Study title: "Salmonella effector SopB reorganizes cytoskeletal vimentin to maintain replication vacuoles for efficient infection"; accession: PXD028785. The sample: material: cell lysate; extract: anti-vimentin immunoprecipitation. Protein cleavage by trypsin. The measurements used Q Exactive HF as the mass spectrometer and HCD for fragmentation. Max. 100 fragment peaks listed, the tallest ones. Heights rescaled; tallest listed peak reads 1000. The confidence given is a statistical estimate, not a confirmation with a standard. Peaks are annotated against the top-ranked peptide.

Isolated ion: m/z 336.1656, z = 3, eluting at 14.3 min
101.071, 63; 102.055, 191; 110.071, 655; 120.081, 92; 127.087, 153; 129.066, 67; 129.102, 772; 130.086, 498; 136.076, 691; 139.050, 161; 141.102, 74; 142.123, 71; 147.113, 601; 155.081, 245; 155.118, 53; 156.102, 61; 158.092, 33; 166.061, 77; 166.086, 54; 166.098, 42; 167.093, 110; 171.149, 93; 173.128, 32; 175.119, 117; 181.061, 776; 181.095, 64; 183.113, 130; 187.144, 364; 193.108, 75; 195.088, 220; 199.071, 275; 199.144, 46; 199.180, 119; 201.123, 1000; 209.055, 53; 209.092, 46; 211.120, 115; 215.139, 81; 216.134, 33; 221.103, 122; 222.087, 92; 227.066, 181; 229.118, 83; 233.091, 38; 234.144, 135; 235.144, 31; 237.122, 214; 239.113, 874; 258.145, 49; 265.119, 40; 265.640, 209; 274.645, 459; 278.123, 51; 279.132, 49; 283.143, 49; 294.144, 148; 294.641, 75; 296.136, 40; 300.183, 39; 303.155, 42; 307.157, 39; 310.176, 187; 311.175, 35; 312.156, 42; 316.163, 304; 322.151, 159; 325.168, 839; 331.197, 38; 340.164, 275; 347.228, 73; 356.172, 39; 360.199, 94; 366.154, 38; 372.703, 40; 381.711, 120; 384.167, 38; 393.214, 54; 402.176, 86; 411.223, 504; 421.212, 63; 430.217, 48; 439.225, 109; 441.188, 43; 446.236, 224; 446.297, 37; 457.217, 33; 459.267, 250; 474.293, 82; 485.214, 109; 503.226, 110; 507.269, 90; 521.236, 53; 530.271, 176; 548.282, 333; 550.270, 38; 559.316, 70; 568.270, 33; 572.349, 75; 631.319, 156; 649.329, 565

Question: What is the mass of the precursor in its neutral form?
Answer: Computed: 1005.475 Da. Method: (m/z − 1.00728) × 3.

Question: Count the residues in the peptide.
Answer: Its length is 8 residues.

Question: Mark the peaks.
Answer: {"y1 +K": 147.113, "y2 +Y": 310.176, "y3 +T": 411.223, "y4 +H": 548.282, "y4++": 274.645, "y5 +T": 649.329, "y5++": 325.168, "y6++ +I": 381.711, "y7++ +D": 439.225, "y1-H2O": 129.102, "y1-NH3": 130.086, "y3-H2O": 393.214, "y4-H2O": 530.271, "y4-H2O++": 265.640, "y5-H2O": 631.319, "y5-H2O++": 316.163, "y6-H2O++": 372.703, "y7-H2O++": 430.217, "b2-H2O": 227.066, "a1": 102.055, "IT-CO internal": 187.144, "DI-CO internal": 201.123, "TH-CO internal": 211.120, "IT internal": 215.139, "TH-H2O internal": 221.103, "DI internal": 229.118, "TY-CO internal": 237.122, "TH internal": 239.113, "TY internal": 265.119, "THT-H2O internal": 322.151, "THT internal": 340.164, "HTY-H2O internal": 384.167, "HTY internal": 402.176, "THTY internal": 503.226, "immonium H": 110.071, "immonium Y": 136.076}

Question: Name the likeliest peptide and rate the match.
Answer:
- EDITHTYK (99%)

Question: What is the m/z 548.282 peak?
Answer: m/z 548.282 is identified as y4, representing the last 4 residues (HTYK), charge 1+.

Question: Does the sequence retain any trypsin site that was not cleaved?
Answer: None.

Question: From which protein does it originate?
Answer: Protein-glutamine gamma-glutamyltransferase 2 (TGM2, P21980), residues 437 to 444.

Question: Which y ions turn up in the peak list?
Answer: y1, y2, y3, y4, y5, y6 and y7.